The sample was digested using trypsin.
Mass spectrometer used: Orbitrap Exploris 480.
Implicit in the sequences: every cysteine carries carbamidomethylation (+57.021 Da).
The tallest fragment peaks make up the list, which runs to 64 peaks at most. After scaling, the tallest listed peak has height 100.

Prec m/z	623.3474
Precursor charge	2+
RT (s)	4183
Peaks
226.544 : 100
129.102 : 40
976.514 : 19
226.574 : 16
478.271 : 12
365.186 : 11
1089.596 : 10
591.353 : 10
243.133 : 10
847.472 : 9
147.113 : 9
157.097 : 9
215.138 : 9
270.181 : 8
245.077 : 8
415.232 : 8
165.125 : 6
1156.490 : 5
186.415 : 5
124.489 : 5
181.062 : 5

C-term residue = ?
Lysine, symbol K.

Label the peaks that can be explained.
{"y1 +K": 147.11, "y3 +SM": 365.19, "y4 +L": 478.27, "y5 +L": 591.35, "y7 +QQ": 847.47, "y8 +E": 976.51, "y9 +L": 1089.60, "b2 +GV": 157.10, "b3 +L": 270.18, "y7-H2O²⁺": 415.23, "a2": 129.10, "LE-CO internal": 215.14, "LE internal": 243.13}

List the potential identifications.
GVLEQQLLSMK
Reliability: 99%